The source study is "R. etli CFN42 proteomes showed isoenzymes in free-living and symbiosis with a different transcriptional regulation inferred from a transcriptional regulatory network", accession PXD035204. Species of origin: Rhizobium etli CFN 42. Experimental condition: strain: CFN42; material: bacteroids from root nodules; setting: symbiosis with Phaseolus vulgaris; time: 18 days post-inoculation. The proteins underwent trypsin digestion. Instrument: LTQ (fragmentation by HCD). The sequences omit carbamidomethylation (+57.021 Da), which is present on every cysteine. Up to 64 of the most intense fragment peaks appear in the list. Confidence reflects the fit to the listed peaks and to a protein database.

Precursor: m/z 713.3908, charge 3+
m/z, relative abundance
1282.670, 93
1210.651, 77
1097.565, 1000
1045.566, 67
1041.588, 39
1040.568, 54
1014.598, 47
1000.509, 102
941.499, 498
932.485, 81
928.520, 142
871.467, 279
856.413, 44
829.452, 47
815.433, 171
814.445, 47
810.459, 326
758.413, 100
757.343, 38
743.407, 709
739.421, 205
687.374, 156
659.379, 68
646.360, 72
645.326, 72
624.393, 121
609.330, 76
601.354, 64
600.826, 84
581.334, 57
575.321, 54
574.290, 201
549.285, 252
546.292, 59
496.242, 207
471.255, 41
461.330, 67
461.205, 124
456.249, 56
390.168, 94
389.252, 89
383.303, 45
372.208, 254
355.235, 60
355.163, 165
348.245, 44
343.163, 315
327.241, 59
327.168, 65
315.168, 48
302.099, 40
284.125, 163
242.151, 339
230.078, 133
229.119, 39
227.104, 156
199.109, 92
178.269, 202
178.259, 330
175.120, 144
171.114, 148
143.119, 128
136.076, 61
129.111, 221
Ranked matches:
#1 AVALPEYALLPEGAPAADTLR	99%
Modified residues: none | Molecular formula: C97H156N24O30 | Share of listed intensity explained: 58% | Cleavages seen: 15 of 20 | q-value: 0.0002
Fragment matches: 175.120 y1 +R | 389.252 y3 +TL | 575.321 y5 +AD | 646.360 y6 +A | 743.407 y7 +P | 372.208 y7 2+ | 814.445 y8 +A | 871.467 y9 +G | 1000.509 y10 +E | 1097.565 y11 +P | 549.285 y11 2+ | 1210.651 y12 +L | 171.114 b2 +AV | 242.151 b3 +A | 355.235 b4 +L | 581.334 b6 +PE | 815.433 b8 +YA | 928.520 b9 +L | 315.168 y6-NH3 2+ | 143.119 a2 | 327.241 a4 | 199.109 int PE-CO | 227.104 int PE | 284.125 int PEG | 355.163 int PEGA | 390.168 int PEY | 461.205 int PEYA | 574.290 int PEYAL | 687.374 int PEYALL | 136.076 imm. Y